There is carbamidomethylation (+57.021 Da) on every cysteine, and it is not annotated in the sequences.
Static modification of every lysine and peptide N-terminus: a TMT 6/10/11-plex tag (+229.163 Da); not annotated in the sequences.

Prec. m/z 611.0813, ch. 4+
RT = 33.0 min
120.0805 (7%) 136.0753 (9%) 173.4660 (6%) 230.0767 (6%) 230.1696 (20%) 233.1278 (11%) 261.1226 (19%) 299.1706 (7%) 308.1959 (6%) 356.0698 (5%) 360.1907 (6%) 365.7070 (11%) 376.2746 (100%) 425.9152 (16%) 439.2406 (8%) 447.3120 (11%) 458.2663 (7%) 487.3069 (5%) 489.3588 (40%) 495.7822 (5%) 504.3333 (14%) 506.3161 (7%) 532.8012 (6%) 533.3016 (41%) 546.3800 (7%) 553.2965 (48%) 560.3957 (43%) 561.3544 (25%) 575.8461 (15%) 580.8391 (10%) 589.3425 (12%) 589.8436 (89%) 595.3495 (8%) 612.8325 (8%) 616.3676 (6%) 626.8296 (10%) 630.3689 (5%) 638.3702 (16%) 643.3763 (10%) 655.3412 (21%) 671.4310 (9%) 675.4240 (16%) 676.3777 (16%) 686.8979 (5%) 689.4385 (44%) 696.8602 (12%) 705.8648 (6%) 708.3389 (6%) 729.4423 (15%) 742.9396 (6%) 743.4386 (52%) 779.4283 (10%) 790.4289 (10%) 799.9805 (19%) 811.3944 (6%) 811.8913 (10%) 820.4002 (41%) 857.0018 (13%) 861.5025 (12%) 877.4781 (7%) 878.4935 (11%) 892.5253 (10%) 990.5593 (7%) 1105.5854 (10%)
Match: YLHSFLDFGTNDIEALK
Probability: 99%
Also possible: n/a
Intensity explained: 47% | Backbone bonds with an ion: 14 of 16 | Taxon: Chaetomium thermophilum
Assignments: 376.2746 y1; 553.2965 b7^2+; 689.4385 y4; 560.3957 y3; 820.4002 b12^2+; 489.3588 y2; 655.3412 b9^2+; 230.1696 cleaved tag; 696.8602 b10-H2O^2+; 365.7070 b4^2+; 643.3763 b3; 626.8296 b8^2+; 811.8913 b12-NH3^2+; 1105.5854 b7; 136.0753 immonium Y; 671.4310 y4-H2O; 439.2406 b5^2+; 120.0805 immonium F; 990.5593 b6; 506.3161 b2; 877.4781 b5; 811.3944 b12-H2O^2+; 705.8648 b10^2+; 230.0767 int. ND; 495.7822 b6^2+
Probable co-eluting peptide: IWSYVYDEGLK, 3+, precursor 611.00. Ions: 546.3800 y3; 616.3676 b3; 675.4240 y4; 779.4283 b4; 878.4935 b5

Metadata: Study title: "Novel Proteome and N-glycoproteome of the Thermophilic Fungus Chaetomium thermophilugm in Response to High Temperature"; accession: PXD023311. organism=Thermochaetoides thermophila. Conditions of this sample: strain: CGMCC 3.17990; material: mycelium; medium: CCM medium; time: 3 days growth; temperature: 30, 50 and 55 °C mixed in one TMT set; fraction: 8. The sample was digested using trypsin. Instrument: Q Exactive Plus (fragmentation by HCD).